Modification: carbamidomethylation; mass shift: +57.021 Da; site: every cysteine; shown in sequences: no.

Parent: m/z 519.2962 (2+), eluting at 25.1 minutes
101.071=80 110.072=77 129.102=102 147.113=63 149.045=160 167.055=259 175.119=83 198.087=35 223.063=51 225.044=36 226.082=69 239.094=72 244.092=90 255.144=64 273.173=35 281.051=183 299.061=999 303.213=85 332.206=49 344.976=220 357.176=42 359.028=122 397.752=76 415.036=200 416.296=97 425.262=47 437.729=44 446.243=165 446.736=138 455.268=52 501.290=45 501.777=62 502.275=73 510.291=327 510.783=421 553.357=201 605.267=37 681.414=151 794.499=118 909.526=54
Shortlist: {"QDIQHLRK": "99%"}
Molecular formula: C44H76N16O13 | Calculated monoisotopic mass: 1036.5778 Da | Backbone bonds with an ion: 7 of 7 | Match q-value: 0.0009 | Source protein: Sarcolemmal membrane-associated protein (Slmap, Q3URD3) | Taxon: Mus musculus | Measured neutral mass: 1036.578 Da | Order not fixed by the main ion series: none
Interpreted peaks: a1 = 101.07, H immonium = 110.07, y1-H2O = 129.10, y1 = 147.11, b2-H2O = 226.08, b2 = 244.09, y2 = 303.21, b3 = 357.18, y6(2+) = 397.75, y3 = 416.30, b7-NH3(2+) = 437.73, b7(2+) = 446.24, y7(2+) = 455.27, prec-H2O(2+) = 510.29, prec-NH3(2+) = 510.78, y4 = 553.36, b5-NH3 = 605.27, y5 = 681.41, y6 = 794.50, y7 = 909.53

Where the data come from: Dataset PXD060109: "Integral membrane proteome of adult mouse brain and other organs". Sample: Mus musculus. Recorded for this sample: genotype: wild type; material: bladder; extract: integral membrane fraction (carbonate-extracted); time: adult. Enzyme used for proteolysis: trypsin.